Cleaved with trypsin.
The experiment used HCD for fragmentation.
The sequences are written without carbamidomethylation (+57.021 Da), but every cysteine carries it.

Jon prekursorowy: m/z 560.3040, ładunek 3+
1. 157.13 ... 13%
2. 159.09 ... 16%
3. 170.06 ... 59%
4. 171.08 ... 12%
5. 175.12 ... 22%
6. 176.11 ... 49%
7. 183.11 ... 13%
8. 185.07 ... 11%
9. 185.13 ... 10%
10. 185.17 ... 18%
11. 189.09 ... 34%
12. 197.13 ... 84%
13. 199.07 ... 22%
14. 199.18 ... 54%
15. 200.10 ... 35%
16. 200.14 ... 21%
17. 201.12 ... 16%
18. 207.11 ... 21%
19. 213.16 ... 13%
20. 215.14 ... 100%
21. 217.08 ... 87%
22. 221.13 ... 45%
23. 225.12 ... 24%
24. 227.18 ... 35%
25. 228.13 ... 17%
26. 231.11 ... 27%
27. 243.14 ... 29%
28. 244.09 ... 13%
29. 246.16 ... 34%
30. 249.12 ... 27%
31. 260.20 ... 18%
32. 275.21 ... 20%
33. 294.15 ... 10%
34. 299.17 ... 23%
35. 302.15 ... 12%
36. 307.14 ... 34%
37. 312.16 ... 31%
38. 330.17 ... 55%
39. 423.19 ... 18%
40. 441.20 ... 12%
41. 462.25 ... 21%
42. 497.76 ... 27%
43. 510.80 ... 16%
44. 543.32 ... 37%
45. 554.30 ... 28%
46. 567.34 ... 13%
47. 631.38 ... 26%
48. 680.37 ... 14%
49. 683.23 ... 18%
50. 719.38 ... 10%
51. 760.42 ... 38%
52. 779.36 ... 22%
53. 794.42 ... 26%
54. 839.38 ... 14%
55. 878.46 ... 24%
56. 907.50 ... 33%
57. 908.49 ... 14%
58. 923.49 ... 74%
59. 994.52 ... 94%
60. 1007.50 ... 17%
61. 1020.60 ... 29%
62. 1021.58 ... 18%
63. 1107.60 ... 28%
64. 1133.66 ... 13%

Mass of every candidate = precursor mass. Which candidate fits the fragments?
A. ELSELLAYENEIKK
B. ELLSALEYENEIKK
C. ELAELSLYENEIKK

A. Matched b and y ion counts: 11 for A, 6 for B and 6 for C.

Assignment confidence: 99%
Fragment matches: 215.14 -> a2 | 225.12 -> b2-H2O | 243.14 -> b2 | 275.21 -> y2 | 312.16 -> b3-H2O | 330.17 -> b3 | 441.20 -> b4-H2O | 462.25 -> y7²⁺ | 497.76 -> y8²⁺ | 554.30 -> y9²⁺ | 631.38 -> y5 | 760.42 -> y6 | 923.49 -> y7 | 994.52 -> y8 | 1107.60 -> y9
Likely also present: FTAQVIILNHPGEIK [z=3] - 249.12 -> b2 | 260.20 -> y2 | 680.37 -> y6 | 794.42 -> y7 | 907.50 -> y8 | 1133.66 -> y10